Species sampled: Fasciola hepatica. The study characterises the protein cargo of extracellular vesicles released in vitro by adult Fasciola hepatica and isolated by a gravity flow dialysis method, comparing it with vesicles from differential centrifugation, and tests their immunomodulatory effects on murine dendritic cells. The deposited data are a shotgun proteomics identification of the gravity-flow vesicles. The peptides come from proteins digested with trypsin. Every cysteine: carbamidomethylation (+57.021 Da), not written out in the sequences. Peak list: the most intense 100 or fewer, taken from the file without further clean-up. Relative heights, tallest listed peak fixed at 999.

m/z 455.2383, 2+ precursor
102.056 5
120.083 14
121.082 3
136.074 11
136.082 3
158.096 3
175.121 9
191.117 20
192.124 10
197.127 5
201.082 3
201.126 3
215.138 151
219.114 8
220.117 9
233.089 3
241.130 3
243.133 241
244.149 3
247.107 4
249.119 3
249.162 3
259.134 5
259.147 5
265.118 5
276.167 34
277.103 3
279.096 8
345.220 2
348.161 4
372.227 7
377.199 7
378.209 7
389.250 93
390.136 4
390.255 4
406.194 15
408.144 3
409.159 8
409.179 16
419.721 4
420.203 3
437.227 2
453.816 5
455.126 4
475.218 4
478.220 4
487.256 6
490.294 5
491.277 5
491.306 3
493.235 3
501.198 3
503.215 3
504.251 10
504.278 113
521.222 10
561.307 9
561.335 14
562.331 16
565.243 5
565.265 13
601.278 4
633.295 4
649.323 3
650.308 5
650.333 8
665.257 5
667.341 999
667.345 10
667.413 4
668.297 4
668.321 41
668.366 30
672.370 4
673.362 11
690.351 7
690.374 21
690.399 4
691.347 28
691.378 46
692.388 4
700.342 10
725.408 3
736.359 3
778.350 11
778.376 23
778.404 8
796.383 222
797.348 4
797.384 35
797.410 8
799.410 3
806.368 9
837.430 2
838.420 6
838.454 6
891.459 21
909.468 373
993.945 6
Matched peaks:
| m/z | ion |
|---|---|
| 175.121 | y1 |
| 276.167 | y2 |
| 389.250 | y3 |
| 504.278 | y4 |
| 667.341 | y5 |
| 796.383 | y6 |
| 243.133 | b2 |
| 406.194 | b3 |
| 521.222 | b4 |
| 372.227 | y3-NH3 |
| 487.256 | y4-NH3 |
| 649.323 | y5-H2O |
| 650.308 | y5-NH3 |
| 778.376 | y6-H2O |
| 503.215 | b4-H2O |
| 215.138 | a2 |
| 909.468 | precursor |
| 279.096 | int YD |
| 102.056 | Imm-E |
| 136.074 | Imm-Y |
| 390.255 | y3 isotope |
| 797.384 | y6 isotope |
Possible peptides: {"LEYDITR": "secure, 99%"}
Formula: C40H64N10O14
Theoretical neutral mass: 908.4603 Da
Matched intensity: 79%
Cleavages seen: 6 of 6
Species: Fasciola hepatica
Neutral mass: 908.462 Da
Residues the ladder does not order: none